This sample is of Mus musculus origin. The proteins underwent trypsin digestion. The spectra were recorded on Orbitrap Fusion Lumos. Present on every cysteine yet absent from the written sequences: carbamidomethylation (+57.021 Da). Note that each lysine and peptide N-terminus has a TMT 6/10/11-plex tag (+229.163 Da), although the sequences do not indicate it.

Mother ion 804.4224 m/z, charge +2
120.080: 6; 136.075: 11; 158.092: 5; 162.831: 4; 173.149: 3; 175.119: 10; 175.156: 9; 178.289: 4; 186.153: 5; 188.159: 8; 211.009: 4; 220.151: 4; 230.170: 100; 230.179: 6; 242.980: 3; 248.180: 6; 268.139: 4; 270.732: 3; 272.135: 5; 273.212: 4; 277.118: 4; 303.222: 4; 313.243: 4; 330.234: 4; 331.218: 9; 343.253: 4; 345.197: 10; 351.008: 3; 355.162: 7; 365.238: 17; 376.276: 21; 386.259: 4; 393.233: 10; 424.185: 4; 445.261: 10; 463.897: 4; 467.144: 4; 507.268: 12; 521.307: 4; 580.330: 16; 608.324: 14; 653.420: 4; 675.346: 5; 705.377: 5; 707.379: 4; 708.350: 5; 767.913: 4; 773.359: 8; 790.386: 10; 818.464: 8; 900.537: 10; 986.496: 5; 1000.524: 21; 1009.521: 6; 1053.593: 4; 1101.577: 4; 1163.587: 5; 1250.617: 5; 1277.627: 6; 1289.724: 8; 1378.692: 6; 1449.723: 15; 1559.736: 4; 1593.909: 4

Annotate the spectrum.
- y(1) +R, 175.119
- y(4) +AFN, 507.268
- y(7) +PGE, 790.386
- y(9) +PL, 1000.524
- y(10) +Y, 1163.587
- y(11) +N, 1277.627
- b(1) +T, 331.218
- b(2) +N, 445.261
- b(3) +Y, 608.324
- b(4) +P, 705.377
- b(5) +L, 818.464
- b(8) +PGE, 1101.577
- y(1)-NH3, 158.092
- y(2)-NH3, 272.135
- y(7)-NH3, 773.359
- a(1), 303.222
- a(3), 580.330
- internal PGEA, 355.162
- imm. F, 120.080
- imm. Y, 136.075
- cleaved tag, 230.170

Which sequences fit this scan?
- TNYPLPGEAFNR (0.99)

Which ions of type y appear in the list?
y1, y4, y7, y9, y10 and y11.

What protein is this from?
Glycogen debranching enzyme (Agl, F8VPN4), residues 48 to 59.

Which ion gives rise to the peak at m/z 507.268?
The signal at m/z 507.268 is annotated y(4): the last 4 residues (AFNR), charge 1+.

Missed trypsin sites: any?
Missed cleavages: none.